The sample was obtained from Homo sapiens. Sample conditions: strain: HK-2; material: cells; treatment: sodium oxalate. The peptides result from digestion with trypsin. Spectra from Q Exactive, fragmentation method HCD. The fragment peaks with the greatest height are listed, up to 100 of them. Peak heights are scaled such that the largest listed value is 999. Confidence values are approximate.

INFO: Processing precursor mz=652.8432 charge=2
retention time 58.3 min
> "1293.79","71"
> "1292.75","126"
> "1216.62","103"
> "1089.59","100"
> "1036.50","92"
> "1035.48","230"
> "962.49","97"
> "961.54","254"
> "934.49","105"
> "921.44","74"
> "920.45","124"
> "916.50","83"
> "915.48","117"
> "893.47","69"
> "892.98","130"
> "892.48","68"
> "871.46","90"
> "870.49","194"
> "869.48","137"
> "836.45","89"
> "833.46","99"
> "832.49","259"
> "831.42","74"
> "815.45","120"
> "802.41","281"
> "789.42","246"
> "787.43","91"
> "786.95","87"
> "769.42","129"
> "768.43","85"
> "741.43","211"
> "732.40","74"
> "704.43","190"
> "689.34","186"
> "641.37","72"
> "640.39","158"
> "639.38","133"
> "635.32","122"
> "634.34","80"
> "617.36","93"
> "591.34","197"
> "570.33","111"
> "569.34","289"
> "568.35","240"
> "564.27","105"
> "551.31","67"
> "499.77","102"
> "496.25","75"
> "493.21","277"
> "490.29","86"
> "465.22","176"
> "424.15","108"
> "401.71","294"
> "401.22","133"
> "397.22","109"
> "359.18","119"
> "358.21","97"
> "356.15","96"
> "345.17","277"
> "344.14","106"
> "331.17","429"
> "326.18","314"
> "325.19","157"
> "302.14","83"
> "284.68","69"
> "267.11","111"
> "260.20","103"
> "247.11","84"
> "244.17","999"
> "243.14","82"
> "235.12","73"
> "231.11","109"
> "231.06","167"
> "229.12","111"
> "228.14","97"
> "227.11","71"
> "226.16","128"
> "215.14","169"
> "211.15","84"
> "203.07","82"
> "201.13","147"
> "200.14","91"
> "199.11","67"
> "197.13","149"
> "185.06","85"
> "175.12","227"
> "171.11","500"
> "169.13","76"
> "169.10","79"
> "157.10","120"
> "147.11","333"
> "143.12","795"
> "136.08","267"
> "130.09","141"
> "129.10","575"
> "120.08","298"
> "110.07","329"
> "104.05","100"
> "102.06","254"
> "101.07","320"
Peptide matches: {"DDLEQLTTEIK": "very likely"}
Modifications: none; Formula: C55H93N13O23; Explained intensity: 19%; Protein's organism: Homo sapiens
Peaks accounted for: y1-H2O 129.10, y1 147.11, immonium Q 101.07, y7 832.49, y8 961.54, immonium E 102.06, y5 591.34, y6 704.43, b2 231.06, y1-NH3 130.09, y7-NH3 815.45, b3 344.14, y2 260.20, y4 490.29, a2 203.07